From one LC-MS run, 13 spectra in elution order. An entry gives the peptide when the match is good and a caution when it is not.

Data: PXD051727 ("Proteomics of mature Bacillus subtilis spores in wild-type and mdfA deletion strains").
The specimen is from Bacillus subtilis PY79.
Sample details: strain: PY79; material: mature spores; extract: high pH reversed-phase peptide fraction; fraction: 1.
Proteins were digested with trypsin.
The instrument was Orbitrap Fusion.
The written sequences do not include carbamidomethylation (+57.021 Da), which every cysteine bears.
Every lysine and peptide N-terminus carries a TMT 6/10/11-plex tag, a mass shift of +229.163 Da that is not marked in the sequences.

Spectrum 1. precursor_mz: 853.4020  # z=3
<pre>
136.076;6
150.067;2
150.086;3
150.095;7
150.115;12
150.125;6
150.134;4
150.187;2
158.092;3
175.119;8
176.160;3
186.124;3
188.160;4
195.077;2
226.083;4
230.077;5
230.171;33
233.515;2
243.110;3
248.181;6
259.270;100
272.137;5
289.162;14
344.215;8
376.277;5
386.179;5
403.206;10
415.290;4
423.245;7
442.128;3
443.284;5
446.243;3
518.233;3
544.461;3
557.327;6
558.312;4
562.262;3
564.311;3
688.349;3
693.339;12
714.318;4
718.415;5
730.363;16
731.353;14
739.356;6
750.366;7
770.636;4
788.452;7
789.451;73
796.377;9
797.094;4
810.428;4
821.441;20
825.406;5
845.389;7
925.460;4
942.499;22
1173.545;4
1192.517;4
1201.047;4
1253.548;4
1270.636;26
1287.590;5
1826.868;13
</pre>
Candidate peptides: {"NVNNRDNVDNNVNDNVN[+0.9840]NNR via the M+1 peak": "75%", "NVNNRDNVDN[+0.9840]NVNDNVN[+0.9840]NNR": "5%"}
Labelled peaks, assuming the first: 158.092 y1-17, 175.119 y1, 230.171 intact tag, 272.137 y2-17, 289.162 y2, 344.215 b1, 386.179 y3-17, 403.206 y3, 415.290 a2, 443.284 b2, 518.233 y4, 557.327 b3, 714.318 y6-17, 731.353 y6, 925.460 b6-17, 942.499 b6, 1173.545 y10, 1270.636 b9, 1287.590 y11, 1826.868 b14

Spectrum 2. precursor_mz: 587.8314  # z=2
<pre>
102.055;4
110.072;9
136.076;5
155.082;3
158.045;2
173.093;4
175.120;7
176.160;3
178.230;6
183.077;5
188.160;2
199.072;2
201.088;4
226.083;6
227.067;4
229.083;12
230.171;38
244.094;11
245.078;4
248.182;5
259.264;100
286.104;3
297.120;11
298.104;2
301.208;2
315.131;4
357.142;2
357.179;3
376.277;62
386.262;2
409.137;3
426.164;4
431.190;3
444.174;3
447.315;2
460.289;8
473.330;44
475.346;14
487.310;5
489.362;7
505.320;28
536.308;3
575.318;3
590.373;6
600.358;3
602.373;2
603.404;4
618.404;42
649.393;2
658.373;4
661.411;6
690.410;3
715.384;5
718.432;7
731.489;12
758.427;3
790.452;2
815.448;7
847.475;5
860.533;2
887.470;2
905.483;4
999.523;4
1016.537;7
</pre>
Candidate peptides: {"ALADN[+0.9840]TALR": "35%"}
Labelled peaks: 175.120 y1, 230.171 intact tag, 301.208 b1, 460.289 y4, 575.318 y5, 600.358 b4, 715.384 b5, 887.470 b7

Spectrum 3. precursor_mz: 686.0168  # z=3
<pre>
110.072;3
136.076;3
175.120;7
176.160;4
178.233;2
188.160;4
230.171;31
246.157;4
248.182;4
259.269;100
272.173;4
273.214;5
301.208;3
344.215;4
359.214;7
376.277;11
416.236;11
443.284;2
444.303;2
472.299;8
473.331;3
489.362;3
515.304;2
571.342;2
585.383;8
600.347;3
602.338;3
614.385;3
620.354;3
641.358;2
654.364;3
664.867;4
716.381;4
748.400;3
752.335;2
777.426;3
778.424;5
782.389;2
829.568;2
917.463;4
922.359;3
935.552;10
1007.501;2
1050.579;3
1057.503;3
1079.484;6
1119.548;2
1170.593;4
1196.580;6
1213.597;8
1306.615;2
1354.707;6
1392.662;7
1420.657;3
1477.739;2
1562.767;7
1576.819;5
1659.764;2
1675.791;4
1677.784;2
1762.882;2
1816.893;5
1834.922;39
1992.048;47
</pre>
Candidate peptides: {"ADVSNPEDVQNM[+15.9949]IK + a sodium ion in place of a proton (+21.982 Da) (site open)": "40%"}
Labelled peaks: 230.171 intact tag, 273.214 a1, 301.208 b1, 376.277 y1, 416.236 b2, 489.362 y2, 515.304 b3, 602.338 b4, 716.381 b5, 1050.579 y7-64, 1079.484 b8, 1306.615 b10, 1392.662 a11, 1420.657 b11, 1576.819 y12-64

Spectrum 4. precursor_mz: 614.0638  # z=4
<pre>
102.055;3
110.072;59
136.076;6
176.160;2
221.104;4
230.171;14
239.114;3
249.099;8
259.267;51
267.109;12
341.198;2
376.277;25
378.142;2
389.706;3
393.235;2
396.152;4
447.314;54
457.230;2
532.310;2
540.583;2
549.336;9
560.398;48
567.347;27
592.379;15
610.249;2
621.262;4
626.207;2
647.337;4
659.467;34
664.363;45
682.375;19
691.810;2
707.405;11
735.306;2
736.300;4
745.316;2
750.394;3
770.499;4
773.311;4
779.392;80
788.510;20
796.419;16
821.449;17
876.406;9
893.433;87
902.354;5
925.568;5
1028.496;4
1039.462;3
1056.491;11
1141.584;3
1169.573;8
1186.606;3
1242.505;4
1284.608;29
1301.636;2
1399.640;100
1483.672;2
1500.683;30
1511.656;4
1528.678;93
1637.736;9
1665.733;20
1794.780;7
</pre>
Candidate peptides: {"YRDNN[+0.9840]YLDDEHEVIAK": "55%", "YRDN[+0.9840]NYLDDEHEVIAK": "40%"}
Labelled peaks, assuming the first: 102.055 imm(E), 110.072 imm(H), 136.076 imm(Y), 230.171 intact tag, 239.114 int. EH-28, 249.099 int. EH-18, 267.109 int. EH, 376.277 y1, 378.142 int. EHE-18, 389.706 b4^2+, 393.235 b1, 396.152 int. EHE, 447.314 y2, 532.310 b2-17, 549.336 b2, 560.398 y3, 647.337 b3-17, 659.467 y4, 664.363 b3, 691.810 b9-17^2+, 770.499 y5-18, 788.510 y5, 876.406 b5-17, 893.433 b5, 925.568 y6, 1028.496 a6, 1039.462 b6-17, 1056.491 b6, 1141.584 a7, 1169.573 b7, 1284.608 b8, 1399.640 b9, 1500.683 a10, 1511.656 b10-17, 1528.678 b10, 1637.736 a11, 1665.733 b11, 1794.780 b12

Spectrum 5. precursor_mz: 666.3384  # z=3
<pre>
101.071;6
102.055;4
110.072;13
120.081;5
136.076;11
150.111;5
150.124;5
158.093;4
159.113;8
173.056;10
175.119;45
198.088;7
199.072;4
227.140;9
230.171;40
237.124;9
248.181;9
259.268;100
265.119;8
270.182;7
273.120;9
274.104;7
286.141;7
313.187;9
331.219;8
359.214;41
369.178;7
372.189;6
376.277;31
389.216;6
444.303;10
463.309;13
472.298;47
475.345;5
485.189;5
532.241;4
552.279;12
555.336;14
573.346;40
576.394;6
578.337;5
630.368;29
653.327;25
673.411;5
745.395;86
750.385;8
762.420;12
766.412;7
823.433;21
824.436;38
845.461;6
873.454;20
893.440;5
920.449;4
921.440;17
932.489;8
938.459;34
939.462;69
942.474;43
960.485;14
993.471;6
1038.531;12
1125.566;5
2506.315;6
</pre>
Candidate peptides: {"EITGDQSVN[+0.9840]GITYVDR": "99%"}
Labelled peaks: 101.071 imm(Q), 102.055 imm(E), 136.076 imm(Y), 158.093 y1-17, 173.056 int. GD, 175.119 y1, 230.171 intact tag, 237.124 int. TY-28, 265.119 int. TY, 273.120 y2-17, 274.104 int. TGD, 286.141 int. N[+0.9840]GI, 331.219 a1, 359.214 b1, 372.189 y3-17, 389.216 y3, 444.303 a2, 472.298 b2, 552.279 y4, 555.336 b3-18, 573.346 b3, 630.368 b4, 653.327 y5, 745.395 b5, 766.412 y6, 823.433 y7, 845.461 a6, 873.454 b6, 920.449 y8-18, 921.440 y8-17, 932.489 a7, 938.459 y8, 942.474 b7-18, 960.485 b7

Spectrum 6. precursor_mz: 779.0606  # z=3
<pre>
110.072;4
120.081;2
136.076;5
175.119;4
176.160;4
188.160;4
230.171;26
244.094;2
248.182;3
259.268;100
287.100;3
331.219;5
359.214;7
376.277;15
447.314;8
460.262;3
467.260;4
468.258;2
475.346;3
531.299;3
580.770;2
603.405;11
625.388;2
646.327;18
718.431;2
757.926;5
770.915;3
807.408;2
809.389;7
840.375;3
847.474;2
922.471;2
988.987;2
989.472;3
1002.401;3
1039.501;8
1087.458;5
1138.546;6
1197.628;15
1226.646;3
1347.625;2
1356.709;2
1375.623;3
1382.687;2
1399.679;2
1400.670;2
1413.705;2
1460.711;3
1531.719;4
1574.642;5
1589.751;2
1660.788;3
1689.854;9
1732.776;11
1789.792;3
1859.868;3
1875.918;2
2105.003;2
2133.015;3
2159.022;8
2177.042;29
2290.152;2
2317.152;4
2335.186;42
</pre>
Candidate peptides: no confident match

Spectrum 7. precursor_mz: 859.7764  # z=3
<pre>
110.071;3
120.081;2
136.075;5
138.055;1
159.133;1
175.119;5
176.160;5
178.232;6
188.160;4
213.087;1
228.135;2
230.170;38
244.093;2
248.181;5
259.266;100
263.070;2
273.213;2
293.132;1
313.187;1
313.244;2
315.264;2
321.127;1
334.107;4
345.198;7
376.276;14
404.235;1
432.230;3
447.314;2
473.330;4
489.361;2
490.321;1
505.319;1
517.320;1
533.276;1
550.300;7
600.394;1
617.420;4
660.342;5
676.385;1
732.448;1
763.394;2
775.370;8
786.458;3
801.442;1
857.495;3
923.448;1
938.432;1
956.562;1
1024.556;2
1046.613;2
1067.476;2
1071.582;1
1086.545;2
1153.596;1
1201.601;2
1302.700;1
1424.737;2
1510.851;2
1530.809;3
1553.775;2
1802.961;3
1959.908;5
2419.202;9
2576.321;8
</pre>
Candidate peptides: {"DSIDDYEKEYEN[+0.9840]QLK": "99%"}
Labelled peaks: 136.075 imm(Y), 230.170 intact tag, 345.198 b1, 376.276 y1, 404.235 a2, 432.230 b2, 489.361 y2, 517.320 a3, 600.394 y3-17, 617.420 y3, 660.342 b4, 732.448 y4, 775.370 b5, 923.448 b11^2+, 938.432 b6, 1024.556 y6, 1067.476 b7, 1153.596 y7, 1424.737 b8, 1510.851 y8, 1553.775 b9, 1802.961 y10

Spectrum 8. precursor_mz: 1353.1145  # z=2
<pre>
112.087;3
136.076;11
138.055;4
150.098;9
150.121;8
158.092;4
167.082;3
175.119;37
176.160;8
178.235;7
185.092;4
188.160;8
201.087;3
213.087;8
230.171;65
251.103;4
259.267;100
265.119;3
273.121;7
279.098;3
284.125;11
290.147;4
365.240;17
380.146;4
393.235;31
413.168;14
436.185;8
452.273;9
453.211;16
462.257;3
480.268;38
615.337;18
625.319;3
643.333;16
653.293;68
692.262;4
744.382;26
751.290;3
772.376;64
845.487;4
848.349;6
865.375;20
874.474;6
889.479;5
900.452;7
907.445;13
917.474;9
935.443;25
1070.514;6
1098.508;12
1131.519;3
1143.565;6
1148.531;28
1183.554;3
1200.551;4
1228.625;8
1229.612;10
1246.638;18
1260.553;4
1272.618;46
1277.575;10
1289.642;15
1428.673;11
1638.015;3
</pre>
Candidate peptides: {"YSYEYYTLDEPSVPDAEYDR via the M+1 peak": "99%"}
Labelled peaks: 112.087 imm(R-17), 136.076 imm(Y), 158.092 y1-17, 167.082 int. PS-18, 175.119 y1, 185.092 int. PS, 201.087 int. AE, 213.087 int. PD, 230.171 intact tag, 251.103 int. SY, 265.119 int. YT, 273.121 y2-17, 279.098 int. YD, 284.125 int. PDA, 290.147 y2, 365.240 a1, 380.146 int. SYE, 393.235 b1, 413.168 int. PDAE, 436.185 y3-17, 452.273 a2, 453.211 y3, 462.257 b2-18, 480.268 b2, 615.337 a3, 625.319 b3-18, 643.333 b3, 653.293 y5, 744.382 a4, 751.290 y6-17, 772.376 b4, 848.349 y7-17, 865.375 y7, 907.445 a5, 935.443 b5, 1070.514 a6, 1098.508 b6, 1148.531 y10, 1260.553 y11-17, 1277.575 y11

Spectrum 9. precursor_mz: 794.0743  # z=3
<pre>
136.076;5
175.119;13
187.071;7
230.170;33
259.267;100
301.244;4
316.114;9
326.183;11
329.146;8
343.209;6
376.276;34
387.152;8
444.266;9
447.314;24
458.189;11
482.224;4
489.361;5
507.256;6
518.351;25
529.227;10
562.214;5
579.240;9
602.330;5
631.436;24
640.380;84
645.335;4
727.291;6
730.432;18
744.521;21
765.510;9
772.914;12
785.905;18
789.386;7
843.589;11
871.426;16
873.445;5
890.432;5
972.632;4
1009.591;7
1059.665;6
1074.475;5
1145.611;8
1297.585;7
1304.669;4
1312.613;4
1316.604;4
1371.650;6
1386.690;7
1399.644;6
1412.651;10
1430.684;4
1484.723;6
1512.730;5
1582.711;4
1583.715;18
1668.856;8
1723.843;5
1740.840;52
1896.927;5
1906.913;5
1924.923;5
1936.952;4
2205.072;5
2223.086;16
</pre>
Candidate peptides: {"VDESETVTAESILDPSLPAR with a sodium ion in place of a proton (+21.982 Da); the site is not settled": "45%", "VDESETVTAESLLDPSLPAR with a sodium ion in place of a proton (+21.982 Da) (unlocalised)": "45%"}
Labelled peaks, assuming the first: 175.119 y1, 230.170 intact tag, 301.244 a1, 326.183 y3-17, 343.209 y3, 444.266 b2, 640.380 y6, 789.386 b5, 890.432 b6, 1312.613 b10, 1371.650 a11, 1399.644 b11, 1512.730 b12, 1740.840 b14, 1896.927 a16, 1906.913 b16-18, 1924.923 b16, 1936.952 y18

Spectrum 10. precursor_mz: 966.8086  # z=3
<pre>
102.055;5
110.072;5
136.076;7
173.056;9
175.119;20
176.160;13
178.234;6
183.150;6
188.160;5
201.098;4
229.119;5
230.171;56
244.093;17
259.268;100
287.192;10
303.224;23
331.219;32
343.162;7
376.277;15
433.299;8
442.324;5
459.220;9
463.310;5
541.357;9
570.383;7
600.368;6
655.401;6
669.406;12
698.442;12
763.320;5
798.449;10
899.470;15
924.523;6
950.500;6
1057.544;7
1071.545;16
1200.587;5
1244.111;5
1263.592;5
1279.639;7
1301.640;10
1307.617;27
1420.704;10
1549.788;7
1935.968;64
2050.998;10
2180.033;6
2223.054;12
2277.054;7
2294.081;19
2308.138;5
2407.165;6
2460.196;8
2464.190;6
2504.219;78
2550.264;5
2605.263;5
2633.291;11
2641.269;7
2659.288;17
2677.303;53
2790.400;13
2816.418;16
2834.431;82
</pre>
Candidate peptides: {"TPINEDGTVEIITEGSEEGLQIM[+15.9949]R with a sodium ion in place of a proton (+21.982 Da); the site is not settled": "40%"}
Labelled peaks: 102.055 imm(E), 175.119 y1, 230.171 intact tag, 303.224 a1, 331.219 b1, 541.357 b3, 655.401 b4, 669.406 y6-64, 798.449 y7-64, 899.470 b6, 1057.544 b8, 1071.545 y10-64, 1200.587 y11-64, 1301.640 y12-64, 1420.704 b11, 1935.968 y18-64, 2050.998 y19-64, 2180.033 y20-64, 2223.054 b19, 2294.081 y21-64, 2407.165 y22-64, 2464.190 b21, 2504.219 y23-64

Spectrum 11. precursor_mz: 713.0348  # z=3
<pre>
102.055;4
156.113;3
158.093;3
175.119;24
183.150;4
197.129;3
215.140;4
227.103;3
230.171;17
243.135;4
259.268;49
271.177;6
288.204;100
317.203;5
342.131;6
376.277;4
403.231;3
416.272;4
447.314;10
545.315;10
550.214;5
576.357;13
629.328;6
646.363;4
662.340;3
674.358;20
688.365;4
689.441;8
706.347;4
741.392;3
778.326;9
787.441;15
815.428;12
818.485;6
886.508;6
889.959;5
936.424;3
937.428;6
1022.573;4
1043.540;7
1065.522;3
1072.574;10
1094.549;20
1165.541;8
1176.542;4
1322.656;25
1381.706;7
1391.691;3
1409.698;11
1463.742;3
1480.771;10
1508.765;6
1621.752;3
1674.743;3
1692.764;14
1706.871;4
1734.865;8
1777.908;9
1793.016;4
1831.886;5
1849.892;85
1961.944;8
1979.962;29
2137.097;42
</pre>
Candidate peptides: {"SVEELVADLNSVPENIR with an aluminium ion in place of three protons (+23.958 Da) (unlocalised)": "90%"}
Labelled peaks: 102.055 imm(E), 158.093 y1-17, 175.119 y1, 197.129 int. VP, 215.140 int. EL-28, 230.171 intact tag, 243.135 int. EL, 271.177 y2-17, 288.204 y2, 317.203 b1, 416.272 b2, 545.315 b3, 646.363 a4, 674.358 b4, 787.441 b5, 886.508 b6, 1065.522 y9, 1072.574 b8, 1463.742 y13, 1831.886 b15-18, 1849.892 b15, 2137.097 parent

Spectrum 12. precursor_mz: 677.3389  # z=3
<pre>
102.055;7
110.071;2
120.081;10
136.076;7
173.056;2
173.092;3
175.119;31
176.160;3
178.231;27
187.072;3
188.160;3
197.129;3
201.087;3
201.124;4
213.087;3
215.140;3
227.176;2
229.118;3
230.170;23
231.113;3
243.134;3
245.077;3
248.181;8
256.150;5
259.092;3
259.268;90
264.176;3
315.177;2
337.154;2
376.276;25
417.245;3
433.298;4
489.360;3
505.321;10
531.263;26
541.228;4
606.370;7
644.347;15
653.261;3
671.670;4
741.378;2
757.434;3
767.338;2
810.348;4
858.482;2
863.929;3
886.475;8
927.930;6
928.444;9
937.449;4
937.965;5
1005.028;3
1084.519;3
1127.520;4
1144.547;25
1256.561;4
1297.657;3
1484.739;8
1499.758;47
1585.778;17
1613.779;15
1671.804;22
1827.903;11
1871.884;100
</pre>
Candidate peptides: {"EGDILEAFVMQEIER, carrying a sodium ion in place of a proton (+21.982 Da) at an undetermined site": "90%"}
Labelled peaks: 102.055 imm(E), 120.081 imm(F), 175.119 y1, 230.170 intact tag, 417.245 y3, 531.263 b3, 644.347 b4, 671.670 parent-17^3+, 741.378 y12-18^2+, 757.434 b5, 810.348 y6-17, 858.482 a6, 886.475 b6, 1127.520 y9-17, 1144.547 y9, 1256.561 y10-17, 1499.758 y12, 1585.778 a12, 1613.779 b12, 1671.804 y14

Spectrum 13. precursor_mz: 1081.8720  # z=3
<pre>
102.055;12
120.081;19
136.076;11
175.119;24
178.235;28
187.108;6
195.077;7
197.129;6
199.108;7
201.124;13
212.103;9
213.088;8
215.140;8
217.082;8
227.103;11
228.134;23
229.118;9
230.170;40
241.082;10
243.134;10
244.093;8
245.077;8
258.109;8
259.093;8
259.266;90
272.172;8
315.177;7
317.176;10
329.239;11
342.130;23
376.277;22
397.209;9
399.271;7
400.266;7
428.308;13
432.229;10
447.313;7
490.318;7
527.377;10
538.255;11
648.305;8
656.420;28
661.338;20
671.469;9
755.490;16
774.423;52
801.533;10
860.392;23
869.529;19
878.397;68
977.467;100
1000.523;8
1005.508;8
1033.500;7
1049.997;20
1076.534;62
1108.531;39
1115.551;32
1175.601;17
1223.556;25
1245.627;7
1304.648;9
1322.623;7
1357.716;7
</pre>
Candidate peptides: {"SDTDTEVVVQVIEQFVN[+0.9840]GGLETEEAFR via the M+2 peak": "90%"}
Labelled peaks: 102.055 imm(E), 120.081 imm(F), 175.119 y1, 228.134 int. GGL, 230.170 intact tag, 432.229 b2, 648.305 b4, 860.392 b6-18, 878.397 b6, 977.467 b7, 1033.500 y9-18, 1076.534 b8, 1108.531 y10, 1175.601 b9, 1223.556 y11, 1322.623 y12